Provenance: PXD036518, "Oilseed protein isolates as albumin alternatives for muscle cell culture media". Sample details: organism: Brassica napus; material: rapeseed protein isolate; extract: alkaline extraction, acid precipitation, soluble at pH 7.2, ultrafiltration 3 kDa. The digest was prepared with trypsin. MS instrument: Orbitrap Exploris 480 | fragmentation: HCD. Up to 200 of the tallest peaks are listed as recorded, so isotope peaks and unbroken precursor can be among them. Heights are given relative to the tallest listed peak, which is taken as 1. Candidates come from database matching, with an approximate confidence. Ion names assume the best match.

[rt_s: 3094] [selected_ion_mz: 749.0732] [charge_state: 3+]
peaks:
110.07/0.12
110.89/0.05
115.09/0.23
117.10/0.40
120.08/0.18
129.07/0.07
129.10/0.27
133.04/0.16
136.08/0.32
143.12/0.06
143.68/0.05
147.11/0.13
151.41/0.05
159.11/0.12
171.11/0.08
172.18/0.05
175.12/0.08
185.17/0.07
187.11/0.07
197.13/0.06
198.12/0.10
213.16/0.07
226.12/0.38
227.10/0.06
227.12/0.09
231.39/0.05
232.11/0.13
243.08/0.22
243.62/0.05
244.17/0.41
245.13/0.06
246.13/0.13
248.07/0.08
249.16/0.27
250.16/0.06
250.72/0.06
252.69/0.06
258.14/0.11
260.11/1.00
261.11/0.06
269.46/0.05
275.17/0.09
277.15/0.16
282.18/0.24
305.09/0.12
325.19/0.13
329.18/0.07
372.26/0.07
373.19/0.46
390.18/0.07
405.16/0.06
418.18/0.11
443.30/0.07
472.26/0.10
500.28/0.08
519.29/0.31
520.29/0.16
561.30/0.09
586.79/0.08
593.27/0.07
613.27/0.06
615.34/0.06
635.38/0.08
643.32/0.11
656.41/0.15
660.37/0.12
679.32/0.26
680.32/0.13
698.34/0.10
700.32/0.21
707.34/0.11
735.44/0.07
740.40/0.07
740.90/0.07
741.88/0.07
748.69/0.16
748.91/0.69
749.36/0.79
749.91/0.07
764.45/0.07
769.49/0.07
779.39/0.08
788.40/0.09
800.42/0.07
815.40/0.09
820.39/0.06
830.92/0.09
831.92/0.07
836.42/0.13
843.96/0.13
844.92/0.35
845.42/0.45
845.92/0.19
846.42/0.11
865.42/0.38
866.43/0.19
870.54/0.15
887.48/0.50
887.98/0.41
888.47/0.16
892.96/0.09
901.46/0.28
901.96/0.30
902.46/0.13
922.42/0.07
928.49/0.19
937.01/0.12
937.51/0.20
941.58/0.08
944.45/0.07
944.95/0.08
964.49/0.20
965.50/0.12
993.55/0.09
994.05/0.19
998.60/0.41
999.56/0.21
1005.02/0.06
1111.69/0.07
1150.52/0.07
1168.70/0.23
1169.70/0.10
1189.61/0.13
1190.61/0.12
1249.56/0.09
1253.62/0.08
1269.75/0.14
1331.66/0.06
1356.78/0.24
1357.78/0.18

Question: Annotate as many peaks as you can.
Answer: 147.11 (y1 +K) | 244.17 (y2 +P) | 372.26 (y3 +K) | 443.30 (y4 +A) | 656.41 (y6 +NV) | 769.49 (y7 +L) | 870.54 (y8 +T) | 941.58 (y9 +A) | 998.60 (y10 +G) | 1111.69 (y11 +L) | 1168.70 (y12 +G) | 1269.75 (y13 +T) | 635.38 (y13(2+)) | 1356.78 (y14 +S) | 735.44 (y15(2+) +L) | 843.96 (y17(2+) +C[Carbamidomethyl]G) | 887.48 (y18(2+) +S) | 937.01 (y19(2+) +V) | 993.55 (y20(2+) +I) | 260.11 (b2 +VC[Carbamidomethyl]) | 373.19 (b3 +I) | 472.26 (b4 +V) | 129.10 (y1-18) | 928.49 (y19-17(2+)) | 232.11 (a2) | 258.14 (GLS internal) | 305.09 (SC[Carbamidomethyl]G internal) | 329.18 (TLN internal) | 418.18 (SC[Carbamidomethyl]GL internal) | 133.04 (immonium C(cam)) | 261.11 (b2 M+1) | 887.98 (y18(2+) M+1) | 937.51 (y19(2+) M+1) | 994.05 (y20(2+) M+1) | 1169.70 (y12 M+1) | 1357.78 (y14 M+1)

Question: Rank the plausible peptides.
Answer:
1. VC[Carbamidomethyl]IVSC[Carbamidomethyl]GLSTGLGATLNVAKPK	0.99